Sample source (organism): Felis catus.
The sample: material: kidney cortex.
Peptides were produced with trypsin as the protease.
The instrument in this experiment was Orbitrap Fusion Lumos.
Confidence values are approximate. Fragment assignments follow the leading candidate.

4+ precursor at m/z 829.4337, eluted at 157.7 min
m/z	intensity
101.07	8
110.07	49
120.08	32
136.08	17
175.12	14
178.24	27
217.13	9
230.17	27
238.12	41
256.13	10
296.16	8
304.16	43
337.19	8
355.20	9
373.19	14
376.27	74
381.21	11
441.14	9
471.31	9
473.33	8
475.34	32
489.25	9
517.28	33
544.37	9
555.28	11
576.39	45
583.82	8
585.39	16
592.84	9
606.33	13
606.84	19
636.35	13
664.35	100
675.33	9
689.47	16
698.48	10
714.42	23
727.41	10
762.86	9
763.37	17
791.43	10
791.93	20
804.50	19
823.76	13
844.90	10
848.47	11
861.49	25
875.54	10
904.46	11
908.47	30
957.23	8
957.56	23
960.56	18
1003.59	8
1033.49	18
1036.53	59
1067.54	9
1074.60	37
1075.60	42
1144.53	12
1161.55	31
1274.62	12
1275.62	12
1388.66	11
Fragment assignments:
y1 +K(tmt) 376.27
y2 +V 475.34
y3 +T 576.39
y4 +L 689.47
y5 +D 804.50
y6 +A 875.54
y7 +Q 1003.59
b3 +(tmt)-ESA 517.28
b4 +F 664.35
b6 +PF 908.47
b7 +Q 1036.53
b10-NH3 1274.62
a4 636.35
internal-PGT-H2O 238.12
internal-PGT 256.13
internal-PGTV 355.20
internal-PFQ 373.19
internal-PGTVAE 555.28
Imm-Q 101.07
Imm-F 120.08
whole tag 230.17
b10-NH3 isotope 1275.62
Best match: (tmt)-ESAFPFQPGTVAEVC(cam)ISFDQADLTVK(tmt)
Conf.: 0.90
Mods: a TMT 6/10/11-plex tag on the N-terminus, carbamidomethylation on C15 and a TMT 6/10/11-plex tag on K26
Chemical formula: C144[13C]8H234N32[15N]2O46S
Error: +3.3 ppm
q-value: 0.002
Source protein: Galectin (LGALS1, A0ABI8A295)
Species: Felis catus
Neutral mass: 3313.706 Da
Order taken from the database: E1-A3, P5-F6, P8-D19